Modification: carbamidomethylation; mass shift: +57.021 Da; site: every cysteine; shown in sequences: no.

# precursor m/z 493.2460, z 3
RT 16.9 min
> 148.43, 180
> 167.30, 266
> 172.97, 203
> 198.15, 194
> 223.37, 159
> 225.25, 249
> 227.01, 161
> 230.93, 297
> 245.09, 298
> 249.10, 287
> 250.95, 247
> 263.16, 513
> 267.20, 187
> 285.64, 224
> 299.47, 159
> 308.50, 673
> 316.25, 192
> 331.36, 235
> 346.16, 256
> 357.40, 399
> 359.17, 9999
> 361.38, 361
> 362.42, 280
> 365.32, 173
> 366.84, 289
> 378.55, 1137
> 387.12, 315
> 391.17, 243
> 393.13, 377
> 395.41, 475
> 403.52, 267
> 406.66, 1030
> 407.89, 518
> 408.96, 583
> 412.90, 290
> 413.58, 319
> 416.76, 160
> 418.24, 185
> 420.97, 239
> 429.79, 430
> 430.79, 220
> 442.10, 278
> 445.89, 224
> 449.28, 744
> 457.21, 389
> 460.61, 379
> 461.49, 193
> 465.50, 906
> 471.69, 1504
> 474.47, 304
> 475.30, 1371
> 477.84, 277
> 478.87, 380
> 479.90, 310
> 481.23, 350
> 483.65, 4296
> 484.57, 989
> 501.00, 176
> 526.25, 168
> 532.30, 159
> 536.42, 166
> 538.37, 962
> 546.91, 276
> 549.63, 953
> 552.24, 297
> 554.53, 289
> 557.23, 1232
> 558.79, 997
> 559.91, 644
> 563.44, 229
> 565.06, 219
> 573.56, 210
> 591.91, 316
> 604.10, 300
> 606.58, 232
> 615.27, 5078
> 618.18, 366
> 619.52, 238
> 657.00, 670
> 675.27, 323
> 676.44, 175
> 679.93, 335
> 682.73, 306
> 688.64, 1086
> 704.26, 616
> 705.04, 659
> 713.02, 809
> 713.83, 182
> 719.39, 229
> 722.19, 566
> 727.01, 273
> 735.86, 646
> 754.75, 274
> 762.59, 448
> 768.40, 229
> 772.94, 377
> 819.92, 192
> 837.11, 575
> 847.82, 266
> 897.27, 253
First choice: TM[Oxidation]IDLDGTPNKEK, fair, 70%; else something else, speculative, 30%
Measured neutral mass: 1476.716 Da
Peak annotations: 249.10 -> b2; 359.17 -> y6(2+); 378.55 -> y7-18(2+) or y7-17(2+); 471.69 -> b9-18(2+); 558.79 -> y10(2+); 615.27 -> y5 or y11(2+); 688.64 -> y12(2+)

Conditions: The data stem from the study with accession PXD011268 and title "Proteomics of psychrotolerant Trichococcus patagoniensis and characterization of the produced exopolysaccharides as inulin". Sampled organism(s): Trichococcus patagoniensis. Sample conditions: strain: DSM 18806T; material: cells; treatment: growth at 30 °C; extract: French press lysate, in-gel tryptic digest; fraction: gel slice b. The peptides come from proteins digested with trypsin. Mass spectrometer LTQ Orbitrap, fragmentation CID. Fragments were measured at unit resolution, so match them within 0.5 m/z.